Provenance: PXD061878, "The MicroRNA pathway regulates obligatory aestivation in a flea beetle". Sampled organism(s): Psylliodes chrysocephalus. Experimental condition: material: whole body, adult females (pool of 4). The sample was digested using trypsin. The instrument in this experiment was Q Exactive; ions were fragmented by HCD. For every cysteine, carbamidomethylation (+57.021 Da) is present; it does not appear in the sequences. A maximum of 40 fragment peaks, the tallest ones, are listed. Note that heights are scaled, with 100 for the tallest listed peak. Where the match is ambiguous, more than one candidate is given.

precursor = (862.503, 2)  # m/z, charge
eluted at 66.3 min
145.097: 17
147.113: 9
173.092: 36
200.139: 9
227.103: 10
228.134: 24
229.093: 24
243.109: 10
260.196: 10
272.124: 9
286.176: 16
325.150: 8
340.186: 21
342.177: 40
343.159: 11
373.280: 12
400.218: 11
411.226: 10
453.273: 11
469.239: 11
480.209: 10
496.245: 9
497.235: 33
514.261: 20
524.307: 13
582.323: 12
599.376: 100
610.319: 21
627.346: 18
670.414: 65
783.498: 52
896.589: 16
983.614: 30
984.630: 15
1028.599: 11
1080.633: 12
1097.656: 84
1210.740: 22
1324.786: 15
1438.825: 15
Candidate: TAINNINSIIAPELIK
Certainty: firm, 99%
Chemical formula: C77H134N20O24; Intensity explained: 86%; Backbone bonds with an ion: 13 of 15; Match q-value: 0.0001; Organism: Psylliodes chrysocephalus; Measured neutral mass: 1722.991 Da
Fragment matches: 599.376: y5; 1097.656: y10; 670.414: y6; 783.498: y7; 342.177: INN internal; 173.092: b2; 497.235: b5-NH3; 983.614: y9; 228.134: IN internal; 229.093: NN internal; 1210.740: y11; 610.319: b6-NH3; 340.186: PEL internal; 514.261: b5; 627.346: b6; 145.097: a2; 896.589: y8; 286.176: b3; 1438.825: y13; 1324.786: y12; 1080.633: y10-NH3; 373.280: y3; 400.218: b4; 453.273: PELI internal; 411.226: IAPE internal; 260.196: y2; 227.103: PE internal; 147.113: y1; 200.139: IN-CO internal